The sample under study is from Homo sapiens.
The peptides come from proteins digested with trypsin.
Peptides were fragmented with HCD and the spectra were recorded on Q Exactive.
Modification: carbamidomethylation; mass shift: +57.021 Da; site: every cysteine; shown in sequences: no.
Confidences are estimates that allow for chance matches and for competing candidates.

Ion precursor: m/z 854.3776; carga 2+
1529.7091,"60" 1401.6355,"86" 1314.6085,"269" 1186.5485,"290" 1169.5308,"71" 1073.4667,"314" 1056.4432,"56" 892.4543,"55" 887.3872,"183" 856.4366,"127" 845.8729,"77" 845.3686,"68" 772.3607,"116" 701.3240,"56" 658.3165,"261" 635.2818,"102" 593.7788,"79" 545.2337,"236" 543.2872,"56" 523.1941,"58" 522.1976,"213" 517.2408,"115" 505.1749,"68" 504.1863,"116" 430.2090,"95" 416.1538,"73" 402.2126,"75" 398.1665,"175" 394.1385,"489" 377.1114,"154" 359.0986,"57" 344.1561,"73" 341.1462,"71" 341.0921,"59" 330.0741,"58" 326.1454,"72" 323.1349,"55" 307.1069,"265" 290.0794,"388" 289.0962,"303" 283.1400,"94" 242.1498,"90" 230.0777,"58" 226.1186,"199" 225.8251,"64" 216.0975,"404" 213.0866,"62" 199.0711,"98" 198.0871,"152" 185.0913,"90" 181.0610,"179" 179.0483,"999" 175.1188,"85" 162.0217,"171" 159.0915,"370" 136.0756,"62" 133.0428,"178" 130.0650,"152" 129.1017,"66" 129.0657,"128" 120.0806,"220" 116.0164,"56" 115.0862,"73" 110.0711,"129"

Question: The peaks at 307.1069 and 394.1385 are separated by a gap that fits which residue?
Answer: The peaks are 87.0316 apart, matching serine (S) with residue mass 87.0320.

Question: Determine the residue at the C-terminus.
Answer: C (cysteine).

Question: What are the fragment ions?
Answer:
- 179.05: y(1)+ +C
- 307.11: y(2)+ +Q
- 394.14: y(3)+ +S
- 522.20: y(4)+ +Q
- 635.28: y(5)+ +L
- 213.09: b(2)+ +DP
- 341.15: b(3)+ +Q
- 398.17: b(4)+ +G
- 545.23: b(5)+ +F
- 658.32: b(6)+ +I
- 772.36: b(7)+ +N
- 887.39: b(8)+ +D
- 1073.47: b(9)+ +W
- 1186.55: b(10)+ +L
- 1314.61: b(11)+ +Q
- 1401.64: b(12)+ +S
- 1529.71: b(13)+ +Q
- 289.10: y(2)-H2O+
- 290.08: y(2)-NH3+
- 377.11: y(3)-NH3+
- 504.19: y(4)-H2O+
- 505.17: y(4)-NH3+
- 323.13: b(3)-H2O+
- 1056.44: b(9)-NH3+
- 1169.53: b(10)-NH3+
- 185.09: a(2)+
- 517.24: a(5)+
- 845.37: p-H2O++
- 198.09: internal QS-H2O
- 216.10: internal QS
- 226.12: internal PQ
- 230.08: internal ND
- 242.15: internal LQ
- 283.14: internal PQG
- 326.15: internal QSQ-H2O
- 344.16: internal QSQ
- 416.15: internal NDW
- 430.21: internal PQGF
- 120.08: imm(F)
- 133.04: imm(C(cam))
- 159.09: imm(W)
- 845.87: p-H2O++ 13C

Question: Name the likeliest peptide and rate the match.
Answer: DPQGFINDWLQSQC
Reliability: 90%

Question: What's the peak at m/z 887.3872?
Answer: m/z 887.3872 is assigned as b(8)+, that is, the first 8 residues (DPQGFIND), charge 1+.

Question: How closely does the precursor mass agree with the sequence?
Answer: Theoretical m/z 854.3752; mass error +2.8 ppm.